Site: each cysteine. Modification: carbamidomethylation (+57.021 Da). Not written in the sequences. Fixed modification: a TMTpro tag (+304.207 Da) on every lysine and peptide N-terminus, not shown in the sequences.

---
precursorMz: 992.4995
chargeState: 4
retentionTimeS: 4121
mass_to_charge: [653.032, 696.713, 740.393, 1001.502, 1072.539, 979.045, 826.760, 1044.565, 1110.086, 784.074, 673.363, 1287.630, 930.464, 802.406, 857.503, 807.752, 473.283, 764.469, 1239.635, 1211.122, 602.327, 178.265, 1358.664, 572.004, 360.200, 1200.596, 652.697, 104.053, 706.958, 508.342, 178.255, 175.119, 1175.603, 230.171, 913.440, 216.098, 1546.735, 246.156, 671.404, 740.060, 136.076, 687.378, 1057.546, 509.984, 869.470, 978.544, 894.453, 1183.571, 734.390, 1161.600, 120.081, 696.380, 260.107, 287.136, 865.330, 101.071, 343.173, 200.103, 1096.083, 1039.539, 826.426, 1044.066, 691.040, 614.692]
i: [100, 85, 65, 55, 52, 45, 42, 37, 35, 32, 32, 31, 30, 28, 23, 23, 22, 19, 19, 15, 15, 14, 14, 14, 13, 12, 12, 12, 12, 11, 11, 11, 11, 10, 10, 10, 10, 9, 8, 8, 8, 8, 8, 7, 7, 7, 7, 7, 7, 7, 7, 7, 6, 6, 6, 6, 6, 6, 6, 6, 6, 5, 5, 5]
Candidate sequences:
  KKQDDADQDMMMAGMASQAAQEAELNAR	very strong, 99%
Mods: only the fixed ones; Explained intensity: 85%; Organism: Mus musculus; Residues the ladder does not order: K1-D4, A6-D7
Annotated peaks: {"y1": 175.119, "y2": 246.156, "y3": 360.200, "y4": 473.283, "y5": 602.327, "y6": 673.363, "y7": 802.406, "y8": 930.464, "y9": 1001.502, "y10": 1072.539, "y11": 1200.596, "y12": 1287.630, "y13": 1358.664, "y15": 1546.735, "b4^2": 706.958, "b5^2": 764.469, "b5^3": 509.984, "b7^2": 857.503, "b7^3": 572.004, "b8^3": 614.692, "b9^2": 979.045, "b9^3": 653.032, "b10^2": 1044.565, "b10^3": 696.713, "b11^2": 1110.086, "b11^3": 740.393, "b12^2": 1175.603, "b12^3": 784.074, "b13^2": 1211.122, "b13^3": 807.752, "b14^2": 1239.635, "b14^3": 826.760, "y3-NH3": 343.173, "y8-NH3": 913.440, "y11-NH3": 1183.571, "int QA": 200.103, "int SQ": 216.098, "int MAG": 260.107, "int ASQ": 287.136, "imm Q": 101.071, "imm M": 104.053}

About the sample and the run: Organism: Mus musculus. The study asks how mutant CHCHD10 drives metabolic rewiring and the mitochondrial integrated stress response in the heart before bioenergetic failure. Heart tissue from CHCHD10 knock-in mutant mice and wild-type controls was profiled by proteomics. The digestion used trypsin. Setup: Orbitrap Fusion Lumos, HCD.